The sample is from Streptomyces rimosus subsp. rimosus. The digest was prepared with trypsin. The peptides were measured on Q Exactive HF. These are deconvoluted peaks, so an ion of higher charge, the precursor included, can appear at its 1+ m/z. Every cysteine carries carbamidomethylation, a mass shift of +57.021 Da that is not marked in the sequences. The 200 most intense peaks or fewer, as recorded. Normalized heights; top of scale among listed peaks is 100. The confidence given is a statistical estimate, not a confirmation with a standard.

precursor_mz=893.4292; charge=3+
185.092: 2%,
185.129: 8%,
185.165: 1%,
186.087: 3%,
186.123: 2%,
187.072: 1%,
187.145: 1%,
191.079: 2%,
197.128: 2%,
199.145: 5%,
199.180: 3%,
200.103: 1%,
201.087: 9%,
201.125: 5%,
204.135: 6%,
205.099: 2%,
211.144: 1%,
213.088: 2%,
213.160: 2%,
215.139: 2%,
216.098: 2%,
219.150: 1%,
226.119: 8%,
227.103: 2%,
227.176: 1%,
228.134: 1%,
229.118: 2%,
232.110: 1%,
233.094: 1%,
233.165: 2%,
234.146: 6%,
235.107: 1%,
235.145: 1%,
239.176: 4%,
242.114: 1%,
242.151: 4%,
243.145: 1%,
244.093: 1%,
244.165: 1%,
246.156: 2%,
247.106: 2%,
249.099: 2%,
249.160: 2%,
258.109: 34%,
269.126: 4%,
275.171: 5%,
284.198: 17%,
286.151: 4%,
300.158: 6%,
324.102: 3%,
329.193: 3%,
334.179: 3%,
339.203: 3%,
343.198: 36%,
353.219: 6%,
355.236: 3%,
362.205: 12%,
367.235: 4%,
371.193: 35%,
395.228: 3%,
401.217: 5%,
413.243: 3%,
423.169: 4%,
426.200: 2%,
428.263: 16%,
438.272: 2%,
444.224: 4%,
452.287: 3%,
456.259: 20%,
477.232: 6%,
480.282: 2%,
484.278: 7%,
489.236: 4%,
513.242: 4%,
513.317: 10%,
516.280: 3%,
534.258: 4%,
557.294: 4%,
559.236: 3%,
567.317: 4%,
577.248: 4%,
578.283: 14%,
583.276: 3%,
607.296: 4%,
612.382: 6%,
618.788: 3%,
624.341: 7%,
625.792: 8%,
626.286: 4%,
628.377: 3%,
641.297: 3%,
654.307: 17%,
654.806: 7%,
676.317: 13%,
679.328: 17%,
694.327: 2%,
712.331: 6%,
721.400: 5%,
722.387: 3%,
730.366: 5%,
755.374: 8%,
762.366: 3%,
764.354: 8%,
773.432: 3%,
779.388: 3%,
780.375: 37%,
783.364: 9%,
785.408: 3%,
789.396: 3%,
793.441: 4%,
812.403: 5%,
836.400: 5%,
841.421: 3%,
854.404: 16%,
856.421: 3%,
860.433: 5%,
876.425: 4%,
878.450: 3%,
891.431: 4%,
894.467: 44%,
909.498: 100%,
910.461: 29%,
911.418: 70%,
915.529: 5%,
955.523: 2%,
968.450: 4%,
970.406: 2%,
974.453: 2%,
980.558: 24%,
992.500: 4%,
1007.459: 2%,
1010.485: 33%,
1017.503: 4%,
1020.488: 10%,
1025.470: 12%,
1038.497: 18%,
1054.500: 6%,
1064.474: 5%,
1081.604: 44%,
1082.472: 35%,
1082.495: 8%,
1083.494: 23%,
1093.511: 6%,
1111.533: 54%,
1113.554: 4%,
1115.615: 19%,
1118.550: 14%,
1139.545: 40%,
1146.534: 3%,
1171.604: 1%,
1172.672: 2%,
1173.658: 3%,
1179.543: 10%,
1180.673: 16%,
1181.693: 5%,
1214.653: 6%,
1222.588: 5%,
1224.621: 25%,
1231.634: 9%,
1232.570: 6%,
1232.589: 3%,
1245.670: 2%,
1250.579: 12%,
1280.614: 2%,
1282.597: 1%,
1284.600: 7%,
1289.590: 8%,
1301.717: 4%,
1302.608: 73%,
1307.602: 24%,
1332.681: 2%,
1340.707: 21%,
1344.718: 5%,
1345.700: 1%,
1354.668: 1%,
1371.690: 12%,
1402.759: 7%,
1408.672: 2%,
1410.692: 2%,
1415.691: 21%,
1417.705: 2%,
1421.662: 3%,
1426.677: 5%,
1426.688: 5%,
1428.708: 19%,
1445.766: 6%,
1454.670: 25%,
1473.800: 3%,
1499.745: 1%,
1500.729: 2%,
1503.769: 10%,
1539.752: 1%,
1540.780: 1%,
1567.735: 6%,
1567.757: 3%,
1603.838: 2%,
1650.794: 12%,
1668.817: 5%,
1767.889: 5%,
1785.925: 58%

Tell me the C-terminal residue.
Lysine, written K.

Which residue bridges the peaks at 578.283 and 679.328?
Measured gap 101.045 versus residue mass 101.048: a match to threonine (T).

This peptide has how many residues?
It has 28 residues.

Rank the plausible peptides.
- ERPEEAAAGGGGPAGFLTVMTTTDSAGK | 99%

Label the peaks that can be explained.
int(AGG) 186.087, y2-H2O 186.123, int(AAG) 200.103, y2 204.135, int(SAG) 216.098, int(GPA) 226.119, b2-NH3 269.126, y3 275.171, b2 286.151, y4 362.205, y5 477.232, b11++ 513.242, y6 578.283, b14++ 625.792, b5 641.297, b15++ 654.307, b15++ M+1 654.806, y7 679.328, b6-H2O 694.327, b6 712.331, a7 755.374, y8-H2O 762.366, y8 780.375, b7 783.364, b8-H2O 836.400, b8 854.404, b9 911.418, b10 968.450, b11-H2O 1007.459, y10 1010.485, b11 1025.470, a12 1054.500, b12-H2O 1064.474, b12 1082.495, y11-H2O 1093.511, y11 1111.533, y25-H2O++ 1139.545, b13 1179.543, a14 1222.588, y12 1224.621, b14-H2O 1232.570, b14 1250.579, b15-H2O 1289.590, b15 1307.602, y13-NH3 1354.668, y13 1371.690, y14-H2O 1410.692, a16 1426.677, y14 1428.708, b16 1454.670, y15 1499.745, a17 1539.752, b17 1567.757, b18-H2O 1650.794, b18 1668.817, b19 1767.889

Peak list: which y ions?
y2, y3, y4, y5, y6, y7, y8, y10, y11, y12, y13, y14 and y15.

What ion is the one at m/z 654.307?
m/z 654.307 is assigned as b15++, that is, the first 15 residues (ERPEEAAAGGGGPAG), charge 2+.

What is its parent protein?
Divalent-cation tolerance protein CutA (cutA, A0ABY3Z746), residues 32 to 59.

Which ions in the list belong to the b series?
b2, b5, b6, b7, b8, b9, b10, b11, b12, b13, b14, b15, b16, b17, b18 and b19.